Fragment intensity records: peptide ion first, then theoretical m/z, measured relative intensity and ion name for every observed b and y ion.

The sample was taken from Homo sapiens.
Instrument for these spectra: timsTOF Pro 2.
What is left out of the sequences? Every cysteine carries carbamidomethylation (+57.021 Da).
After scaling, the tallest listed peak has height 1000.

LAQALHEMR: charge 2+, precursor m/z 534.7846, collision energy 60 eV
```text
	pk 175.119 168 y1
	pk 185.128 109 b2
	pk 306.159 676 y2
	pk 313.187 160 b3
	pk 384.224 37 b4
	pk 435.202 793 y3
	pk 572.261 1000 y4
	pk 634.367 100 b6
	pk 685.345 672 y5
	pk 756.382 695 y6
	pk 884.441 234 y7
	pk 894.450 85 b8
	pk 955.478 200 y8
```

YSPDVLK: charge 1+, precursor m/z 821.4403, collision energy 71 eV
```text
	pk 251.103 221 b2
	pk 260.197 214 y2
	pk 348.155 143 b3
	pk 359.265 274 y3
	pk 463.182 93 b4
	pk 474.292 93 y4
	pk 562.251 481 b5
	pk 571.345 1000 y5
	pk 675.335 104 b6
```

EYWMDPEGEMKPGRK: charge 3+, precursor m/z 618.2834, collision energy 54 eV
```text
	pk 293.113 61 b2
	pk 303.214 149 y2
	pk 360.235 252 y3
	pk 423.237 141 y7(2+)
	pk 451.747 212 y8(2+)
	pk 457.288 1000 y4
	pk 479.193 57 b3
	pk 516.269 269 y9(2+)
	pk 564.795 894 y10(2+)
	pk 585.383 396 y5
	pk 622.309 210 y11(2+)
	pk 687.829 257 y12(2+)
	pk 716.424 540 y6
	pk 747.307 109 b12(2+)
	pk 780.869 139 y13(2+)
	pk 845.466 476 y7
	pk 862.400 177 y14(2+)
	pk 902.488 337 y8
	pk 1031.530 245 y9
	pk 1128.583 177 y10
	pk 1243.610 59 y11
	pk 1374.650 78 y12
```

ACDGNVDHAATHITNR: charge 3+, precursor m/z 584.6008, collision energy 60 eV
```text
	pk 175.119 841 y1
	pk 252.150 352 y4(2+)
	pk 289.162 565 y2
	pk 320.680 627 y5(2+)
	pk 347.102 710 b3
	pk 390.210 531 y3
	pk 404.123 303 b4
	pk 406.722 607 y7(2+)
	pk 503.294 662 y4
	pk 510.770 752 y9(2+)
	pk 518.166 331 b5
	pk 568.284 642 y10(2+)
	pk 640.353 655 y5
	pk 732.320 455 b14(2+)
	pk 741.400 683 y6
	pk 812.437 759 y7
	pk 869.321 76 b8
	pk 883.474 1000 y8
	pk 940.358 448 b9
	pk 1020.533 414 y9
	pk 1135.560 627 y10
	pk 1234.629 642 y11
```